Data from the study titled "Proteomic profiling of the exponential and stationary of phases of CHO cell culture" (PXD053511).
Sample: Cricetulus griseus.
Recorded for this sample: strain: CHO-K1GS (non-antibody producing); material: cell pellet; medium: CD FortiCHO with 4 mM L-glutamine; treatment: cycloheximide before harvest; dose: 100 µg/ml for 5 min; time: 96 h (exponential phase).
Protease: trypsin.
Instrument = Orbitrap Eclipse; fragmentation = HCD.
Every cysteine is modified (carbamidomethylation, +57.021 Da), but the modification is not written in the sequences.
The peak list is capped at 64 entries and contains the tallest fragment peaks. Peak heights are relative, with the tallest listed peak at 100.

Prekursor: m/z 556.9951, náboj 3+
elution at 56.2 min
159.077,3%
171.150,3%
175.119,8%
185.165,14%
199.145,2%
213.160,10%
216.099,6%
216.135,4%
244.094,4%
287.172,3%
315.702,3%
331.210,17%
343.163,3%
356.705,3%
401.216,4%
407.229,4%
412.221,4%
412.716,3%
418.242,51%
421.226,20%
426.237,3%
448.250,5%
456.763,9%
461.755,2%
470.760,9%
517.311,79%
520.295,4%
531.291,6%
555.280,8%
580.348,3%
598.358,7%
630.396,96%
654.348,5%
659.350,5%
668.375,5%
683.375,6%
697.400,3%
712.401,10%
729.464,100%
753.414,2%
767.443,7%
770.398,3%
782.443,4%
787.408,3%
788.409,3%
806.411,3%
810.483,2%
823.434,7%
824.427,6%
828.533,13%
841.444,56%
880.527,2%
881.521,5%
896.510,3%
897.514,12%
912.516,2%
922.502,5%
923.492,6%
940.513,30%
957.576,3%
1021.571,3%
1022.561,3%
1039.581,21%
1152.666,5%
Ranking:
1. ASKPTLNEVVIVSGVR (99%)
Chemical formula: C73H129N21O23
Precursor mass error: +3.9 ppm
Intensity explained: 87%
Bonds covered: 11 of 15
Neutral mass: 1667.963 Da
Order not shown by the fragments: A1-S2, P4-L6, G14-V15
Peaks accounted for:
159.077,3% = b2+
171.150,3% = VV-CO internal
175.119,8% = y1+
185.165,14% = VI-CO internal
199.145,2% = VV internal
213.160,10% = VI internal
216.099,6% = NE-CO internal
216.135,4% = SK internal
244.094,4% = NE internal
287.172,3% = b3+
315.702,3% = y6++
331.210,17% = y3+
343.163,3% = NEV internal
356.705,3% = b7++
401.216,4% = y4-NH3+
407.229,4% = ?
412.221,4% = b8-H2O++
412.716,3% = b8-NH3++
418.242,51% = y4+
421.226,20% = b8++
426.237,3% = PTLN internal
448.250,5% = ?
456.763,9% = ?
461.755,2% = b9-H2O++
470.760,9% = b9++
517.311,79% = y5+
520.295,4% = b10++
531.291,6% = ?
555.280,8% = PTLNE internal
580.348,3% = b6-H2O+
598.358,7% = b6+
630.396,96% = y6+
654.348,5% = PTLNEV internal
659.350,5% = ?
668.375,5% = ?
683.375,6% = ?
697.400,3% = ?
712.401,10% = b7+
729.464,100% = y7+
753.414,2% = ?
767.443,7% = ?
770.398,3% = ?
782.443,4% = ?
787.408,3% = ?
788.409,3% = ?
806.411,3% = ?
810.483,2% = ?
823.434,7% = b8-H2O+
824.427,6% = ?
828.533,13% = y8+
841.444,56% = b8+
880.527,2% = ?
881.521,5% = ?
896.510,3% = ?
897.514,12% = ?
912.516,2% = a9+
922.502,5% = b9-H2O+
923.492,6% = b9-NH3+
940.513,30% = b9+
957.576,3% = y9+
1021.571,3% = b10-H2O+
1022.561,3% = b10-NH3+
1039.581,21% = b10+
1152.666,5% = b11+